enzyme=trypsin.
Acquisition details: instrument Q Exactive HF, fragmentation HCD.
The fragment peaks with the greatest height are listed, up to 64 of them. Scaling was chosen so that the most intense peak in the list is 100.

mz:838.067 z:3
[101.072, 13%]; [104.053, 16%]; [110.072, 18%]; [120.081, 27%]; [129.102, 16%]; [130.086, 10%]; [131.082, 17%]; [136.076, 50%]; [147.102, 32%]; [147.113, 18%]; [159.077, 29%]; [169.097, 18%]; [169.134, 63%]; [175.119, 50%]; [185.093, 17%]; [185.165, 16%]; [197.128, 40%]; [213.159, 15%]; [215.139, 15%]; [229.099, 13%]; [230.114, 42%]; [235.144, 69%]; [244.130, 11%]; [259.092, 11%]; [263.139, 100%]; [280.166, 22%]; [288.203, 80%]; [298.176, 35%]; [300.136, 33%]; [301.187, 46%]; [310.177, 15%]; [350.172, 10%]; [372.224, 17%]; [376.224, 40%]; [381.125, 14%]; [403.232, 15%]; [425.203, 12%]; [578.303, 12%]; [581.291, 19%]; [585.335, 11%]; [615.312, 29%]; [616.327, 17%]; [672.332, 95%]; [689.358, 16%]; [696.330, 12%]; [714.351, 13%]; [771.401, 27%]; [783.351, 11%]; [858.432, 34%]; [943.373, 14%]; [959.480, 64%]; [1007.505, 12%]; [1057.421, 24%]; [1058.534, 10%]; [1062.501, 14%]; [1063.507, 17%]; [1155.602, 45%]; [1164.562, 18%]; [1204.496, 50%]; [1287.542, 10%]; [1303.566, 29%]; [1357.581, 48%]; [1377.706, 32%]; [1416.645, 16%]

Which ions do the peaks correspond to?
imm(H) 110.072
imm(F) 120.081
a(2) 131.082
b(2) 159.077
y(1) 175.119
b(3) 230.114
internal-SVG 244.130
internal-PVT-H2O 280.166
y(2) 288.203
internal-PVT 298.176
y(3) 403.232
y(11) 2+ 578.303
y(5) 615.312
y(6) 672.332
b(7) 714.351
y(7) 771.401
y(8) 858.432
y(9) 959.480
y(11) 1155.602
b(13) 1357.581

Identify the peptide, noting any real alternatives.
SAALFSHPAEDC[Carbamidomethyl]APVTSVGPDDLR
Match probability: 0.99